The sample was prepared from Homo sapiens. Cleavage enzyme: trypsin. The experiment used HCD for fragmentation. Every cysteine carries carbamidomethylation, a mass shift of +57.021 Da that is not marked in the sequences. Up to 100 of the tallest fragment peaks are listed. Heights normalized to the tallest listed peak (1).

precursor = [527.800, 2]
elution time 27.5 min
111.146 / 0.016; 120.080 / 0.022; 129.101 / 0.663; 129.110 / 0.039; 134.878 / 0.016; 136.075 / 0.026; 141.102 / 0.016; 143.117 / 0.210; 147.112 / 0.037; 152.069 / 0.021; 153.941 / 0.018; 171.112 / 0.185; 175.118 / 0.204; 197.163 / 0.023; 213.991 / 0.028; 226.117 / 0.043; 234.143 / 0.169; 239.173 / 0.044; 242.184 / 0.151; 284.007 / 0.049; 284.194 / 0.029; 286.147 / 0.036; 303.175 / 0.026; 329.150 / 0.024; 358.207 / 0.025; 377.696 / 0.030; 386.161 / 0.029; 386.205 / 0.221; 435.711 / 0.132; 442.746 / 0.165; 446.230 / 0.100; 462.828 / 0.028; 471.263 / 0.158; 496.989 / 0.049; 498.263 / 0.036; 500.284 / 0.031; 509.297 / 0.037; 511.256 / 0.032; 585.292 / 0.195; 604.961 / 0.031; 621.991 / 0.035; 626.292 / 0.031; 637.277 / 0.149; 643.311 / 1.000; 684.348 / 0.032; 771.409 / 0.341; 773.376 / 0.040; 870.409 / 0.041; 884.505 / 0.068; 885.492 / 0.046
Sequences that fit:
* GLLKDGPAQR [high]
Modifications: none
Molecular formula: C45H79N15O14
Source protein: PDZ domain-containing protein MAGIX (MAGIX, Q9H6Y5)
Taxon: Homo sapiens
Precursor neutral mass: 1053.585 Da
Peak labels:
mz,ion
143.12,a2
171.11,b2
175.12,y1
226.12,int. GPA
242.18,int. LK
284.19,b3
286.15,y2-NH3
303.18,y2
377.70,y7-NH3 2+
386.21,y7 2+
442.75,y8 2+
471.26,y4
509.30,b5-H2O
511.26,y5-NH3
626.29,y6-NH3
643.31,y6
771.41,y7